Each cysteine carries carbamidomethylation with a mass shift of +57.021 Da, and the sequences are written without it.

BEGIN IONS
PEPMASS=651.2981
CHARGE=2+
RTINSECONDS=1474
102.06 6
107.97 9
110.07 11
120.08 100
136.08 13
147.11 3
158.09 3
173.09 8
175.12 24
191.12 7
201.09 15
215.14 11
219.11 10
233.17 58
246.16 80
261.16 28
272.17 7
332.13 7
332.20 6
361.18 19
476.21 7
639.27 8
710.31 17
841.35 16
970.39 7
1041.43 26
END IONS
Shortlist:
* LFAEMAYDDAR (0.99)
Modifications: none
Elemental formula: C57H84N14O19S
Calculated mass: 1300.5758 Da
Neutral mass: 1300.582 Da
Order taken from the database: L1-F2
Peak annotations:
  175.12 y1
  246.16 y2
  361.18 y3
  476.21 y4
  639.27 y5
  710.31 y6
  841.35 y7
  970.39 y8
  1041.43 y9
  261.16 b2
  332.20 b3
  158.09 y1-NH3
  233.17 a2
  173.09 int AE-CO
  191.12 int FA-CO
  201.09 int AE
  219.11 int FA
  332.13 int AEM
  102.06 E immonium
  120.08 F immonium
  136.08 Y immonium

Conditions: The peptides result from digestion with trypsin. Instrument = Q Exactive.